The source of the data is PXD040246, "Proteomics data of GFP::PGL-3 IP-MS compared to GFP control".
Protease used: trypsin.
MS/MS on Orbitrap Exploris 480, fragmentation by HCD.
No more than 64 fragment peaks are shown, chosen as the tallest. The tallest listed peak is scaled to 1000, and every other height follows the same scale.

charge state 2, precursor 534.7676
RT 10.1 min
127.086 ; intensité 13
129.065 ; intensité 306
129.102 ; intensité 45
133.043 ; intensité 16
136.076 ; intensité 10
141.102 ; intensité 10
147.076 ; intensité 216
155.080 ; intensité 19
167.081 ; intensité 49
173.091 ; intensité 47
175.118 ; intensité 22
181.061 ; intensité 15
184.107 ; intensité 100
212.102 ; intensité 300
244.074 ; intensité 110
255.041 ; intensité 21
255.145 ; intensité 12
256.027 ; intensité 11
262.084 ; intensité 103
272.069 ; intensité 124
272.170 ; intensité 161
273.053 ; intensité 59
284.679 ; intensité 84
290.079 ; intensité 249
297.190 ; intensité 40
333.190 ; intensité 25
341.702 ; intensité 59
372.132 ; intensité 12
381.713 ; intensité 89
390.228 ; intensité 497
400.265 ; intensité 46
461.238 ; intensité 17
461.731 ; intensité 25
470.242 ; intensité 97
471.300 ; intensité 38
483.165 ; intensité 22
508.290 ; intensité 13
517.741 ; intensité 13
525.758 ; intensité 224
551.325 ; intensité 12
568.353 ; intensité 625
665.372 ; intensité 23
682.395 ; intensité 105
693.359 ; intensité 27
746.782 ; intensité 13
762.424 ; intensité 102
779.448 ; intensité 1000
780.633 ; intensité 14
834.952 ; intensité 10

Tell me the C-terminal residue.
Arginine, i.e. R.

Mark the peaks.
175.118 y1+ +R; 272.170 y2+ +P; 400.265 y3+ +K; 471.300 y4+ +A; 568.353 y5+ +P; 284.679 y5++; 682.395 y6+ +N; 341.702 y6++; 779.448 y7+ +P; 390.228 y7++; 470.242 y8++ +C[Carbamidomethyl]; 290.079 b2+ +EC[Carbamidomethyl]; 255.145 y2-NH3+; 551.325 y5-NH3+; 665.372 y6-NH3+; 333.190 y6-NH3++; 762.424 y7-NH3+; 381.713 y7-NH3++; 461.731 y8-NH3++; 272.069 b2-H2O+; 483.165 b4-H2O+; 262.084 a2+; 525.758 parent-H2O++; 184.107 int PN-CO; 212.102 int PN; 297.190 int PAK; 372.132 int C[Carbamidomethyl]PN; 133.043 immonium C(cam)

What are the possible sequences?
EC[Carbamidomethyl]PNPAKPR - confident, 99%

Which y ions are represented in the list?
y1, y2, y3, y4, y5, y6, y7 and y8.

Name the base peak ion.
The signal at m/z 779.448 is annotated y7+: the last 7 residues (PNPAKPR), charge 1+.